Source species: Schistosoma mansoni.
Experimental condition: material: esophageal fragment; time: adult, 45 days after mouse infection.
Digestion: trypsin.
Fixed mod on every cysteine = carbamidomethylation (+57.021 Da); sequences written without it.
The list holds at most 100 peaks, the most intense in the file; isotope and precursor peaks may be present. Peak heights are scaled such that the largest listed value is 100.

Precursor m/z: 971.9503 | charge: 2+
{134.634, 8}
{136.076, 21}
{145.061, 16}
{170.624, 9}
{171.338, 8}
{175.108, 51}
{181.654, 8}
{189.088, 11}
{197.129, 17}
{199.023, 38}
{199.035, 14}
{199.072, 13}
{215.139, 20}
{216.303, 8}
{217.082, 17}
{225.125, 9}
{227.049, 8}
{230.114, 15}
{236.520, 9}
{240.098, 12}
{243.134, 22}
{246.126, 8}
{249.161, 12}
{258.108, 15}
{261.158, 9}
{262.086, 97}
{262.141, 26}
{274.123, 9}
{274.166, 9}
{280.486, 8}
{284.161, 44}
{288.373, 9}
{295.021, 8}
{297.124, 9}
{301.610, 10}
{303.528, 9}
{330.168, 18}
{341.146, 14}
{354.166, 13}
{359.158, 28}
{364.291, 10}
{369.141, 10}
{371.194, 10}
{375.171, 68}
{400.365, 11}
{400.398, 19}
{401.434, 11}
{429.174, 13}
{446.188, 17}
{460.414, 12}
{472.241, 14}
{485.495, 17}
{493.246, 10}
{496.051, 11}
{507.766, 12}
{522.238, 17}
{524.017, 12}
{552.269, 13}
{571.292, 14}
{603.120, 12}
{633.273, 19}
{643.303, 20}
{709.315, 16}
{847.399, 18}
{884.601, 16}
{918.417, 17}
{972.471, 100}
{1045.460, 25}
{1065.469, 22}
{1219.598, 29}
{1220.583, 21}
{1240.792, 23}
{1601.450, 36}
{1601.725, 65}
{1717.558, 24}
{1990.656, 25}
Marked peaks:
175.108: y2
262.141: y3
262.086: b2
375.171: b3
522.238: b4
633.273: b5-18
847.399: b7-18
330.168: internal LSE
341.146: internal ETQ-18
359.158: internal ETQ
371.194: internal QEL
446.188: internal SETQ
472.241: internal TQEL
Assignment: TCIFETLSETQELESGV
Assignment confidence: 90%
Not ruled out: nothing close
Molecular formula: C82H131N19O33S
Calculated monoisotopic mass: 1941.8877 Da
Error: -0.9 ppm
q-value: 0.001
From protein: Velvet domain-containing protein (A0A3Q0KPJ5)
Protein's organism: Schistosoma mansoni
Precursor neutral mass: 1941.886 Da